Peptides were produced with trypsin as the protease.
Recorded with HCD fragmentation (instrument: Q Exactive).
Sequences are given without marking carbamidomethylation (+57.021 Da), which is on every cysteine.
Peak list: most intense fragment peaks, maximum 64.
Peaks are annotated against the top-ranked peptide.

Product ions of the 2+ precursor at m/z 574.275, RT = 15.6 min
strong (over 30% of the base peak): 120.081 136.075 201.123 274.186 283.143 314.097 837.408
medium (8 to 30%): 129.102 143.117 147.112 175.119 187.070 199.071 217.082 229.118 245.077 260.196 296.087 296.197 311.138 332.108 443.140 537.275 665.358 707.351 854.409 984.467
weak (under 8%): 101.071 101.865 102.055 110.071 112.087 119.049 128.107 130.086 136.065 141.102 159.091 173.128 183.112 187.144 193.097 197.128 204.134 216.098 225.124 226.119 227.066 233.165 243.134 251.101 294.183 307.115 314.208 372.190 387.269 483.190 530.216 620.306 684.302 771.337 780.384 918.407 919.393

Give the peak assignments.
- imm(Y), 136.075
- imm(F), 120.081
- y7, 837.408
- a2, 283.143
- y2, 274.186
- int LD-CO, 201.123
- y1, 175.119
- y5, 665.358
- y8, 984.467
- int LD, 229.118
- b2, 311.138
- y6, 780.384
- imm(R-NH3), 112.087
- y3-NH3, 372.190
- b4, 483.190

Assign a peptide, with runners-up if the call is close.
YFGDYLDVR [confident, 99%]

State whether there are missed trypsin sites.
No.

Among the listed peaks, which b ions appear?
b2 and b4.

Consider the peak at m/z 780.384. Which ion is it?
The ion y6 gives the peak at m/z 780.384; it corresponds to the last 6 residues (DYLDVR), charge 1+.

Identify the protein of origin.
Myosin IC heavy chain (myoC, P42522, Dictyostelium discoideum), residues 785 to 793.